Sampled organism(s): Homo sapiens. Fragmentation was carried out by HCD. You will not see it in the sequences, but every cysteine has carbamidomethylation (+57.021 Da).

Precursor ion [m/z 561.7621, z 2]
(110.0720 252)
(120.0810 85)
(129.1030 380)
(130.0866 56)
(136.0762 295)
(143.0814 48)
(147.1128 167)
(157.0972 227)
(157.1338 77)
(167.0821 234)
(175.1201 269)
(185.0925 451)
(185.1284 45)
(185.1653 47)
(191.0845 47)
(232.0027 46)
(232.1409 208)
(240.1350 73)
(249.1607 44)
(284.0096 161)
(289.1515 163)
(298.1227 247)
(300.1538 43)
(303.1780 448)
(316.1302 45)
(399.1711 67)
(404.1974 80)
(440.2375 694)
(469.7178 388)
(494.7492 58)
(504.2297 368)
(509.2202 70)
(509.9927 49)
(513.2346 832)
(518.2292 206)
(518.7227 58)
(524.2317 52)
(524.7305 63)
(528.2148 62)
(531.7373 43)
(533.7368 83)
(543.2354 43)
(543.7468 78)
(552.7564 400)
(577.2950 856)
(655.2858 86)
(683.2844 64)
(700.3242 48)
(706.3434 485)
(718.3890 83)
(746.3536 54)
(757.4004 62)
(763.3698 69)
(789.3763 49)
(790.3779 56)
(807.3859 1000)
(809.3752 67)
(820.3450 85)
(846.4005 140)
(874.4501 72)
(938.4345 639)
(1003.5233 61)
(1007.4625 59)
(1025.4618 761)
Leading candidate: PSMTEHHAGR
Probability: 99%
Formula: C45H71N17O15S
Precursor mass error: +5.4 ppm
Explained intensity: 75%
Backbone bonds with an ion: 9 of 9
Annotated peaks: 110.0720 immonium H, 157.0972 a2, 167.0821 b2-H2O, 175.1201 y1, 185.0925 b2, 232.1409 y2, 289.1515 y5^2+, 298.1227 b3-H2O, 303.1780 y3, 316.1302 b3, 399.1711 b4-H2O, 404.1974 y7^2+, 440.2375 y4, 469.7178 y8^2+, 504.2297 y9-H2O^2+, 513.2346 y9^2+, 528.2148 b5-H2O, 552.7564 precursor-H2O^2+, 577.2950 y5, 655.2858 a6, 683.2844 b6, 706.3434 y6, 789.3763 y7-H2O, 807.3859 y7, 820.3450 b7, 938.4345 y8, 1025.4618 y9